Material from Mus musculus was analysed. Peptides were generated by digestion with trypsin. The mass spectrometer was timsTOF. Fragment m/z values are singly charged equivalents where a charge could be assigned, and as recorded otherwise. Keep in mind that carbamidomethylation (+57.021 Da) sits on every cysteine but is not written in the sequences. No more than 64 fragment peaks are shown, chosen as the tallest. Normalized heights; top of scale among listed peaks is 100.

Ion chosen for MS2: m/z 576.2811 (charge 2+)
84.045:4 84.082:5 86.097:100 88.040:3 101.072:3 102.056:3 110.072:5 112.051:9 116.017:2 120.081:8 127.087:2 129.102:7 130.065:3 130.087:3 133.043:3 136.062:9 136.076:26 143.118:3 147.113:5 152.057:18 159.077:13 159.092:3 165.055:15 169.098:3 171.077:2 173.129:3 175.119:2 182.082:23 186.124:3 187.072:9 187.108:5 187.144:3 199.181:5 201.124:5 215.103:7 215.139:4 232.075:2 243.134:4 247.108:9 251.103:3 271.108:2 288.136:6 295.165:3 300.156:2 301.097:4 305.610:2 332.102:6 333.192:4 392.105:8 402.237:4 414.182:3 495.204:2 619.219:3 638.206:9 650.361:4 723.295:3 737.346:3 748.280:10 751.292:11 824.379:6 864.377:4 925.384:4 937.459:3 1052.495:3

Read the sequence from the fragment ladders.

The neutral mass calculated from the precursor m/z 576.2811 and charge 2+ is 1150.548 Da.

y series (read from the C-terminus; start 19.018, water plus a proton):
y1 147.113: +128.095 = K
y2 333.192: +186.079 = W
y ion 737.346: +404.154 = a gap (residues unknown)
y ion 824.379: +87.033 = S
y ion 937.459: +113.080 = L/I
y ion 1052.495: +115.036 = D
From: last y ion; to: whole peptide (MH+); difference: 99.06 = V

These steps get as far as VDLS{404.154}WK, leaving the gaps open. L = Leu or Ile.

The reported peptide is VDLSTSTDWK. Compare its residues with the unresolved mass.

404.154 Da is TSTD, whose residues add up to 404.154.
Total: 1150.551 Da calculated, 1150.548 Da from the precursor.

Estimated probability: 99%
Fragment assignments: y1 = 147.11, y2 = 333.19, y6 = 737.35, y7 = 824.38, y8 = 937.46, y9 = 1052.50, b2 = 215.10, y1-H2O = 129.10, y1-NH3 = 130.09, a2 = 187.11, Imm-K-NH3 = 84.08, Imm-L/I = 86.10, Imm-D = 88.04, Imm-W = 159.09